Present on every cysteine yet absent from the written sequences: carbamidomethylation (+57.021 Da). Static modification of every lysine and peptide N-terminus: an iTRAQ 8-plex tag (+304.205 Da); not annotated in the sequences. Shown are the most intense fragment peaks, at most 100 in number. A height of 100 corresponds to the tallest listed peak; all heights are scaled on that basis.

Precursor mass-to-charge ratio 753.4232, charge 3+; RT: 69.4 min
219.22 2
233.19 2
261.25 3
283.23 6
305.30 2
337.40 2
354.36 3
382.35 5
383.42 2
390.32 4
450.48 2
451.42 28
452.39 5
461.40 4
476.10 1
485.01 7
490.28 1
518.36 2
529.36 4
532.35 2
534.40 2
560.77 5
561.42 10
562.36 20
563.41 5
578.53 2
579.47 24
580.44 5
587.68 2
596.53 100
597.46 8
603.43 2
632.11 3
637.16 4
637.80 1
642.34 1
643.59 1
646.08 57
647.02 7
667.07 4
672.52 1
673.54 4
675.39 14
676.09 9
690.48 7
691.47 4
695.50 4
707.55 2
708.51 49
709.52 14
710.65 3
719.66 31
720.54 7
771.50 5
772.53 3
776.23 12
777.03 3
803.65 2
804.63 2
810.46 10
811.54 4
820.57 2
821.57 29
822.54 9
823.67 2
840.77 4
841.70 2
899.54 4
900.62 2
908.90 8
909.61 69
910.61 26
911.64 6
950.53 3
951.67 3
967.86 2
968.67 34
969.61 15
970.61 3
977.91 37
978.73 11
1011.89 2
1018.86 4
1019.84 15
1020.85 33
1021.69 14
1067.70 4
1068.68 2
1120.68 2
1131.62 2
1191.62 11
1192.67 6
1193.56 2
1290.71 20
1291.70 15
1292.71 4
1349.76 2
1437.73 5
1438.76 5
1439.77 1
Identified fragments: 451.42: y1 +K | 579.47: y2 +Q | 708.51: y3 +E | 821.57: y4 +L | 968.67: y5 +F | 485.01: y5^2 | 1067.70: y6 +V | 1349.76: y9 +PNA | 675.39: y9^2 | 899.54: y13^2 | 461.40: b2 +GV | 532.35: b3 +A | 695.50: b4 +Y | 810.46: b5 +D | 909.61: b6 +V | 1120.68: b8 +PN | 1191.62: b9 +A | 596.53: b9^2 | 1290.71: b10 +V | 646.08: b10^2 | 1437.73: b11 +F | 719.66: b11^2 | 776.23: b12^2 +L | 562.36: y2-NH3 | 690.48: y3-H2O | 951.67: y5-NH3 | 452.39: y1 13C | 563.41: y2-NH3 13C | 580.44: y2 13C | 709.52: y3 13C | 811.54: b5 13C | 822.54: y4 13C | 910.61: b6 13C | 969.61: y5 13C | 1068.68: y6 13C | 1192.67: b9 13C | 1291.70: b10 13C | 1438.76: b11 13C
Possible identities: {"GVAYDVPNAVFLEQK": "99%"}
Modifications: only the fixed ones
Formula: C90[13C]14H164N24[15N]2O29
Calculated mass: 2257.2568 Da
Precursor mass error: -4.0 ppm
Matched intensity: 69%
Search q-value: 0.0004
Residues the ladder does not order: G1-V2, P7-N8

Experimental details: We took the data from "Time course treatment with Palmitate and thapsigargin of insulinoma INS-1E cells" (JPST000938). The sample was taken from Rattus rattus. Proteins were proteolysed with trypsin. Peptides were fragmented with CID and the spectra were recorded on LTQ Orbitrap Velos. Low-resolution MS/MS; allow 0.5 m/z on fragment masses.